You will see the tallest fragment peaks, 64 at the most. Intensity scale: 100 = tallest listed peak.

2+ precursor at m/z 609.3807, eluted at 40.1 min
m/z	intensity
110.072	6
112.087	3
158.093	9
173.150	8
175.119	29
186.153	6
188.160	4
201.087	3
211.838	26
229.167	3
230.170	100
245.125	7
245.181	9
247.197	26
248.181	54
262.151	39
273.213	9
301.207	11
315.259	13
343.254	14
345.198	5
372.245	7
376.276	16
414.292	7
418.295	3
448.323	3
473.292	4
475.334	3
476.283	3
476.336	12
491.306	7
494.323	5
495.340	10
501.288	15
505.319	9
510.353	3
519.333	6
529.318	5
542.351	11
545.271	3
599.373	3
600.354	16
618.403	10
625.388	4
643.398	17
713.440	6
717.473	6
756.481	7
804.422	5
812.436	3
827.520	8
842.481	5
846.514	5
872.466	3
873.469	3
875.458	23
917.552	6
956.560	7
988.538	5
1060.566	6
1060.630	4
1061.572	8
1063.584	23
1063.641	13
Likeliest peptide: (tmt)-AAEVLEK(tmt) - firm, 99%
Modifications: a TMT 6/10/11-plex tag on the N-terminus and a TMT 6/10/11-plex tag on K7
Monoisotopic mass: 1216.7433 Da
Bonds covered: 6 of 6
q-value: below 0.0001
Ions assigned:
110.072	6	unassigned
112.087	3	unassigned
158.093	9	unassigned
173.150	8	unassigned
175.119	29	unassigned
186.153	6	unassigned
188.160	4	unassigned
201.087	3	unassigned
211.838	26	unassigned
229.167	3	unassigned
230.170	100	tag ion
245.125	7	unassigned
245.181	9	unassigned
247.197	26	unassigned
248.181	54	unassigned
262.151	39	unassigned
273.213	9	a1+
301.207	11	b1+
315.259	13	unassigned
343.254	14	unassigned
345.198	5	unassigned
372.245	7	b2+
376.276	16	y1+
414.292	7	unassigned
418.295	3	unassigned
448.323	3	unassigned
473.292	4	a3+
475.334	3	unassigned
476.283	3	unassigned
476.336	12	unassigned
491.306	7	unassigned
494.323	5	unassigned
495.340	10	unassigned
501.288	15	b3+
505.319	9	y2+
510.353	3	unassigned
519.333	6	unassigned
529.318	5	unassigned
542.351	11	unassigned
545.271	3	unassigned
599.373	3	unassigned
600.354	16	b4+
618.403	10	y3+
625.388	4	unassigned
643.398	17	unassigned
713.440	6	b5+
717.473	6	y4+
756.481	7	unassigned
804.422	5	unassigned
812.436	3	unassigned
827.520	8	unassigned
842.481	5	b6+
846.514	5	y5+
872.466	3	unassigned
873.469	3	unassigned
875.458	23	unassigned
917.552	6	y6+
956.560	7	unassigned
988.538	5	unassigned
1060.566	6	unassigned
1060.630	4	unassigned
1061.572	8	unassigned
1063.584	23	unassigned
1063.641	13	unassigned
Another precursor seems to contribute: (tmt)-IAQTIAESR/2 at m/z 609.36, with 175.119 y1+ | 262.151 y2+ | 414.292 b2+ | 542.351 b3+ | 643.398 b4+ | 756.481 b5+ | 804.422 y7+ | 827.520 b6+ | 875.458 y8+ | 956.560 b7+

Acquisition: Source organism: Synechococcus elongatus PCC 7942 = FACHB-805. Acetone precipitation, TFE-assisted reduction/alkylation, trypsin/LysC digestion, C18 StageTip cleanup, TMT labelling and pooling; nanoLC C18 125-min gradient on Q Exactive HF-X, top-15 HCD DDA. Sample conditions: strain: PCC 7942; method: TMT labelling, nanoLC-MS/MS Q Exactive HF-X, HCD DDA; mixed conditions: uninduced, 2 h induced, 4 h induced degron system (3 replicates each). Digestion protease: trypsin.